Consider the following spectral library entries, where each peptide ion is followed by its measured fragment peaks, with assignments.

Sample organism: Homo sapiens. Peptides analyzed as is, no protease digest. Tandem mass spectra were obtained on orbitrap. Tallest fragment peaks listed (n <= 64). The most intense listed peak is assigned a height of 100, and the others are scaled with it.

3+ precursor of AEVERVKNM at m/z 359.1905
84.0453   4 [imm E-H2O] / 84.0816   6 [imm K-NH3] / 86.0972   6 / 87.0560   3 [imm N] / 88.0765   5
100.1129   3 / 102.0556   12 [imm E] / 104.0535   10 [imm M] / 111.1175   2 / 115.0872   1
118.1233   1 / 129.1026   12 / 132.1023   5 / 143.1187   2 / 147.1135   3
150.0590   3 [y1] / 155.0817   7 / 159.1128   2 / 173.0925   22 [a2] / 201.0872   5 [b2]
201.1236   7 / 208.7281   4 / 219.1362   2 / 228.1716   3 / 229.1192   1
235.1661   1 / 247.0756   3 [y2-NH3] / 249.1017   3 / 259.1655   1 / 264.1009   4 [y2]
283.1662   1 / 295.0768   1 / 324.1874   1 [y5++] / 350.7025   3 / 355.2044   2
356.2419   3 / 372.7228   3 / 393.7335   4 / 405.7303   1 / 429.7312   1 [y7-NH3++]
459.2566   2 / 485.7476   1 / 489.4263   1 / 496.2548   1 / 586.2382   5
612.2507   30 / 612.3853   7 / 645.3702   1 / 647.3698   1 [y5] / 717.3323   100
723.4199   4 / 726.4310   6 / 727.4176   2 / 741.4316   4 / 744.4385   3
776.4117   6 [y6] / 782.4573   7 / 820.4340   2 / 837.4606   4 / 855.4729   5
875.4793   16 [y7] / 986.5156   6 [y8-H2O] / 1004.5273   12 [y8]
ID confidence: very high

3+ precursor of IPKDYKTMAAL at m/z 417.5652
87.1005   10 / 99.0924   2 / 104.0534   11 [imm M] / 115.0870   4 / 129.1025   21
132.1022   100 [y1] / 136.0760   3 [imm Y] / 143.0818   3 / 153.1028   2 / 155.1182   4
157.0974   4 / 157.1341   2 / 175.0904   3 / 183.1497   8 [a2] / 187.1445   15
203.0849   4 / 203.1394   25 [y2] / 205.1008   7 / 211.1445   6 [b2] / 215.1395   15
226.1555   11 / 233.0958   6 / 286.1764   6 / 304.1335   2 [internal-TMA] / 341.1825   3 [internal-PKD]
356.8897   4 / 394.7203   2 / 402.7167   2 / 430.7395   3 / 438.9683   4
454.2389   6 / 454.2687   3 [b4] / 494.7484   6 / 503.2657   6 / 504.2543   2
626.6251   2 / 632.3407   3 [internal-PKDYK] / 634.3595   2 [y6] / 666.3295   2 / 703.3791   5
710.3203   2 / 733.3923   2 [internal-PKDYKT] / 774.4136   2 / 804.4268   1 / 816.4615   3
835.4968   7 / 838.4136   6 / 841.4569   2 / 859.4688   15 / 864.4307   5
875.4603   2 / 909.4489   11 / 912.4500   5 [y8] / 917.4532   4 / 930.5054   12
935.4671   63 / 961.4831   5 / 972.5494   13 / 978.5156   19 / 1006.5031   95
1048.5492   5 [b9] / 1091.5917   4 [a10] / 1119.5894   4 [b10] / 1137.5989   12 [y10]
ID confidence: very high